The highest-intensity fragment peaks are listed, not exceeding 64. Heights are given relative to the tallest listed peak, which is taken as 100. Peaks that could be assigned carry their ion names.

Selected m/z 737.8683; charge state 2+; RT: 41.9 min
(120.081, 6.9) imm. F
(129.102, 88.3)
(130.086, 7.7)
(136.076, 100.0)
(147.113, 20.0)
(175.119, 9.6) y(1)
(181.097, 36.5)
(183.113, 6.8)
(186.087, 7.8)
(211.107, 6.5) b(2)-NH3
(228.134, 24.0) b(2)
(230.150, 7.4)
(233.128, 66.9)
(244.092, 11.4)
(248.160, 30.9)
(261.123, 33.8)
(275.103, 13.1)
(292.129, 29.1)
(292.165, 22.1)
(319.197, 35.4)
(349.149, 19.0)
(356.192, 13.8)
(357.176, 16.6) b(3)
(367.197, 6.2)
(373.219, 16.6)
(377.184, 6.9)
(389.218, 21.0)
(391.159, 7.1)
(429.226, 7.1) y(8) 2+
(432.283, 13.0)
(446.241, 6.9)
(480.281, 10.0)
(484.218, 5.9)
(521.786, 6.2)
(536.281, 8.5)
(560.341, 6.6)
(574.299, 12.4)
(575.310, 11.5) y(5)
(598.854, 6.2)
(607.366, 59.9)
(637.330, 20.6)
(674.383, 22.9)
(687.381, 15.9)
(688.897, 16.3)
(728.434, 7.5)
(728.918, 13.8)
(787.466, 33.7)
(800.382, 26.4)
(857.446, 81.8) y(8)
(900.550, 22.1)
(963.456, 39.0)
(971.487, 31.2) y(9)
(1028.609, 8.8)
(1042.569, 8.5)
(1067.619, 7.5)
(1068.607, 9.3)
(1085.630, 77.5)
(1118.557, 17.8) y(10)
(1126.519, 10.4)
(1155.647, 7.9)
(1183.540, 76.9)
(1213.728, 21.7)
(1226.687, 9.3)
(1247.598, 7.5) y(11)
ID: LNEFNPNASEALR
Conf.: firm
Not ruled out: -
Molecular formula: C63H99N19O22
Theoretical neutral mass: 1473.7212 Da
Error: +0.6 ppm
Observed mass: 1473.722 Da
Probable second peptide in the scan: YQGYYYTYPTR (2+, m/z 737.84): b(2) 292.129, b(3) 349.149, y(3) 373.219, y(4) 536.281, y(5) 637.330, y(7) 963.456, y(8) 1126.519, y(9) 1183.540

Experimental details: The material is from Maribacter sp. MAR_2009_72. Sample conditions: strain: MAR_2009_72 (DSM 29384); material: cells; medium: HaHa_100V with 0.3 g/L casamino acids; treatment: galactose; dose: 2 g/L; time: harvest at OD600 0.25. Enzyme: trypsin. Instrument: Q Exactive HF, HCD.